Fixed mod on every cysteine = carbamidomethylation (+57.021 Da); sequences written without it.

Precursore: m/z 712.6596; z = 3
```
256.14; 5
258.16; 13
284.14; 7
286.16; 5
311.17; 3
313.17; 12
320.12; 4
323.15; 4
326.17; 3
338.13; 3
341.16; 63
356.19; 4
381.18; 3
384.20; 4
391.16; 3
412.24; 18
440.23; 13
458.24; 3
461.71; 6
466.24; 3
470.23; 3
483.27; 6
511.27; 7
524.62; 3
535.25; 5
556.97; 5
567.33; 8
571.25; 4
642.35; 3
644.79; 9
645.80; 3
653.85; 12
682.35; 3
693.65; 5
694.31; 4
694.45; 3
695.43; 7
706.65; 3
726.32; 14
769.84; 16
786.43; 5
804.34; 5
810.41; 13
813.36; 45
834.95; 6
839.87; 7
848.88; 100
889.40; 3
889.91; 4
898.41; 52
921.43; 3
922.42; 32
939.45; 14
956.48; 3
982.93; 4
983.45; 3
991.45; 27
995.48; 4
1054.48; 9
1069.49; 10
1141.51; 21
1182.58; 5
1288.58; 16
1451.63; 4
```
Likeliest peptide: GPWVASSYFSDEGADRYTK - 99%
Molecular formula: C96H134N24O32 | Calculated mass: 2134.9596 Da | Precursor error: -1.2 ppm | Matched intensity: 79% | Bonds covered: 14 of 18 | Order not shown by the fragments: G13-A14, R16-K19
Peak identities: {"y15 2+": 848.88, "b3": 341.16, "y16 2+": 898.41, "y14 2+": 813.36, "y8-NH3": 922.42, "y17 2+": 991.45, "y10": 1141.51, "y13 2+": 769.84, "y11": 1288.58, "y12 2+": 726.32, "y8": 939.45, "b4": 440.23, "WV-CO internal": 258.16, "y7": 810.41, "a3": 313.17, "y9": 1054.48, "y11 2+": 644.79, "y4": 567.33, "y15-H2O 2+": 839.87, "b5": 511.27, "y8-NH3 2+": 461.71, "a5": 483.27, "WV internal": 286.16, "y18 3+": 693.65, "y10 2+": 571.25, "SSY-H2O internal": 320.12, "y16-H2O 2+ iso1": 889.91, "y17-NH3 2+": 982.93, "b3-H2O": 323.15, "y12": 1451.63, "y5": 682.35, "y16-H2O 2+": 889.40, "prec-H2O 3+": 706.65, "y8 2+": 470.23, "SSY internal": 338.13}

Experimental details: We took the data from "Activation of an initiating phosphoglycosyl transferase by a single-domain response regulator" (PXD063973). Material from Myxococcus xanthus DK 1622 was analysed. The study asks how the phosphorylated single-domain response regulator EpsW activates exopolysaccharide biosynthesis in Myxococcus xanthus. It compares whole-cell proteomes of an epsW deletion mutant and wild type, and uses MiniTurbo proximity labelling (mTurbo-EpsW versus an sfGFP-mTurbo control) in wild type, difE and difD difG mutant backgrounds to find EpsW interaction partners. Proteins were cut into peptides with trypsin. Acquired on Orbitrap Exploris 480 with HCD.